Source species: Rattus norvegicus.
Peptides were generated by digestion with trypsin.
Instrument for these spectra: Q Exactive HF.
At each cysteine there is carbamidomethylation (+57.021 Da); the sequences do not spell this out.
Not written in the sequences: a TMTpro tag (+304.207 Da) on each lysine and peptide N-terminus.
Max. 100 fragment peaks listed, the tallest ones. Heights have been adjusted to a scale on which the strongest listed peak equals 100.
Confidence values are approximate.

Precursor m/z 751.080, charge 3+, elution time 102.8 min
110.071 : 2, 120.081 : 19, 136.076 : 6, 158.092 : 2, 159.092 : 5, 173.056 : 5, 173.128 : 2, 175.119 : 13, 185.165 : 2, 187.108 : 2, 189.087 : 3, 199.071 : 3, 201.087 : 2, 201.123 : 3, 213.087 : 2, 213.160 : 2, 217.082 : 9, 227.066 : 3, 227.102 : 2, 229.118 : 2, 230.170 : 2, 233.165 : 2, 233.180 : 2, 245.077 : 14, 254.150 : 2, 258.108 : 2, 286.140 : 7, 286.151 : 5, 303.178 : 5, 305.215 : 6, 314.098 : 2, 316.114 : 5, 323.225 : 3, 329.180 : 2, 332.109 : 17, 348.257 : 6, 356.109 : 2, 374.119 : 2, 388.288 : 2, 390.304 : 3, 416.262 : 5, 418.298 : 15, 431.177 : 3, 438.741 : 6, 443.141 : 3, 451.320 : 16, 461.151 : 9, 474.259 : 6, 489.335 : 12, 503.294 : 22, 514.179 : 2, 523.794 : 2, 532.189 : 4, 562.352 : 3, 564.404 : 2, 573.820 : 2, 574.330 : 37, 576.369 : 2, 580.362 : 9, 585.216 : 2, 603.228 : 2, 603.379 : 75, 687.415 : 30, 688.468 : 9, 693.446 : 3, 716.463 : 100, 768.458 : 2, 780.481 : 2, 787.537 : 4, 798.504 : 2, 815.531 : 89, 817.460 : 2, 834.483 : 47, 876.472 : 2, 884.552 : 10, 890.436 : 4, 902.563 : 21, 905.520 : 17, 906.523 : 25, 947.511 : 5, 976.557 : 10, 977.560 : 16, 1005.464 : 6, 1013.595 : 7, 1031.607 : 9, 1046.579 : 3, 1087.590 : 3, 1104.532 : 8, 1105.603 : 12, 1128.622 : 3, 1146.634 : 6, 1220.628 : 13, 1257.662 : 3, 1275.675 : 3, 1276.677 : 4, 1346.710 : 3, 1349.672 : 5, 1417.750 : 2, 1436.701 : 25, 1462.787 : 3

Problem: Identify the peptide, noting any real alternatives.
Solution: IANLVSEDEAAFLASLQR
ID confidence: 99%

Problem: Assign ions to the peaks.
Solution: 120.081 -> F immonium, 158.092 -> y1-NH3+, 173.128 -> SL-CO internal, 175.119 -> y1+, 185.165 -> LV-CO internal, 187.108 -> VS internal, 189.087 -> SE-CO internal, 199.071 -> SE-H2O internal, 201.087 -> EA internal, 201.123 -> SL internal, 213.160 -> LV internal, 217.082 -> SE internal, 227.066 -> ED-H2O internal, 245.077 -> ED internal, 286.151 -> y2-NH3+, 303.178 -> y2+, 305.215 -> intact tag, 314.098 -> SED-H2O internal, 316.114 -> DEA internal, 329.180 -> SLQ internal, 332.109 -> SED internal, 356.109 -> EDE-H2O internal, 374.119 -> EDE internal, 390.304 -> a1+, 416.262 -> y3+, 418.298 -> b1+, 431.177 -> VSED internal, 461.151 -> SEDE internal, 489.335 -> b2+, 503.294 -> y4+, 574.330 -> y5+, 603.379 -> b3+, 687.415 -> y6+, 688.468 -> a4+, 716.463 -> b4+, 787.537 -> a5+, 798.504 -> b5-NH3+, 815.531 -> b5+, 817.460 -> y7-NH3+, 834.483 -> y7+, 884.552 -> b6-H2O+, 902.563 -> b6+, 905.520 -> y8+, 976.557 -> y9+, 1013.595 -> b7-H2O+, 1031.607 -> b7+, 1087.590 -> y10-H2O+, 1105.603 -> y10+, 1128.622 -> b8-H2O+, 1146.634 -> b8+, 1220.628 -> y11+, 1257.662 -> b9-H2O+, 1275.675 -> b9+, 1276.677 -> b9+ M+1, 1346.710 -> b10+, 1349.672 -> y12+, 1417.750 -> b11+, 1436.701 -> y13+

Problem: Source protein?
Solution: Alanine--tRNA ligase, mitochondrial (Aars2, D3ZX08), residues 397 to 414.

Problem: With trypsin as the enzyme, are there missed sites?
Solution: It has none.

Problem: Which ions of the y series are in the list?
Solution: y1, y2, y3, y4, y5, y6, y7, y8, y9, y10, y11, y12 and y13.